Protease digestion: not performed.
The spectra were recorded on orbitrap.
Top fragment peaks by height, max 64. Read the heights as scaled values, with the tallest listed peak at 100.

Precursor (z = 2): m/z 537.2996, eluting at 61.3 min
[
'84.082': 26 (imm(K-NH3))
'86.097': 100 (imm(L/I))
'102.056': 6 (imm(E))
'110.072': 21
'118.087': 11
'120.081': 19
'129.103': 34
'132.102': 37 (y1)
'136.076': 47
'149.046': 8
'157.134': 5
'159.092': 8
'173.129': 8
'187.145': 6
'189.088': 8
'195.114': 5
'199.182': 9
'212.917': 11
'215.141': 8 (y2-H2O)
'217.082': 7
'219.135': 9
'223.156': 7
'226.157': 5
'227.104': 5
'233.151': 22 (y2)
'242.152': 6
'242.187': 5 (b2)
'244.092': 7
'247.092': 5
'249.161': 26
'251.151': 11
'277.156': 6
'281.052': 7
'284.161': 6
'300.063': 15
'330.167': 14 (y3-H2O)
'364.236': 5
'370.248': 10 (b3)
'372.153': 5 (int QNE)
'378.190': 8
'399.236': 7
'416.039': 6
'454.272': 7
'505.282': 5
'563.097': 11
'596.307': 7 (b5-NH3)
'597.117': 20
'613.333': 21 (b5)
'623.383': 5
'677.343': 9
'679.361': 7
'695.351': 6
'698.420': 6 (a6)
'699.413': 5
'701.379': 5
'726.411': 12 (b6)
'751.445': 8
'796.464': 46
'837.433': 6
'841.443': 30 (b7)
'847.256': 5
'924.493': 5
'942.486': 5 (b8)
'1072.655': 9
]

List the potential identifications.
KLQNELDTL (near certain)